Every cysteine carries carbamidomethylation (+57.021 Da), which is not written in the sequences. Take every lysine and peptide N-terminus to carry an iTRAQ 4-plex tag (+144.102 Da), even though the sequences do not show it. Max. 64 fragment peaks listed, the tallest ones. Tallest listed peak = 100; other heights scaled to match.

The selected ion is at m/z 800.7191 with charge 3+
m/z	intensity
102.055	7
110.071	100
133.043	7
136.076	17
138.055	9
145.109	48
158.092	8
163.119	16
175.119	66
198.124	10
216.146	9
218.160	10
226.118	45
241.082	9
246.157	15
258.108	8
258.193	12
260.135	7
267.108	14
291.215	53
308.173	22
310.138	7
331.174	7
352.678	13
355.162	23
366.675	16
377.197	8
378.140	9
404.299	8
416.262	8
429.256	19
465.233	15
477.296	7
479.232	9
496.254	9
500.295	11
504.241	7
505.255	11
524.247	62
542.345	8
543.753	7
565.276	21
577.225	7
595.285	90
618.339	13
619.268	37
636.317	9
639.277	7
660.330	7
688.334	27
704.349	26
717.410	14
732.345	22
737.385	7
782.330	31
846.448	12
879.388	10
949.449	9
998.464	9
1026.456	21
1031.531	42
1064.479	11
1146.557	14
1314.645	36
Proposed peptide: YSEAHPQEPADGQEVLQAMR
Probability correct: 0.99
Chemical formula: C99[13C]3H158N29[15N]O35S; Theoretical neutral mass: 2399.1298 Da; Precursor mass error: +2.4 ppm; Protein match: Sulfhydryl oxidase 1 (Qsox1, Q8BND5); Protein positions: 424-443; Protein's organism: Mus musculus; Measured neutral mass: 2399.135 Da; Order taken from the database: S2-E3, P6-Q7, P9-A10, G12-Q13, A18-M19
Assigned peaks: 102.06: imm E, 110.07: imm H, 136.08: imm Y, 145.11: whole tag, 158.09: y1-NH3, 175.12: y1, 198.12: internal-PQ-CO, 226.12: internal-PQ, 258.11: internal-QE, 308.17: b1, 355.16: internal-PQE, 366.68: b5^2, 377.20: y3, 479.23: b7^2, 496.25: a3, 505.26: y4, 524.25: b3, 543.75: b8^2, 595.29: b4, 618.34: y5, 704.35: a5, 717.41: y6, 732.35: b5, 846.45: y7, 1031.53: y9, 1146.56: y10, 1314.65: y12

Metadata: Organism of origin: Mus musculus. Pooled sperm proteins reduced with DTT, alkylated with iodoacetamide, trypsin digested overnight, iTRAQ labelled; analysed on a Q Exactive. Sample conditions: material: sperm; itraq mix: Cmtm4 knockout and wild type. Protease for the digest: trypsin. Instrument of acquisition: Q Exactive.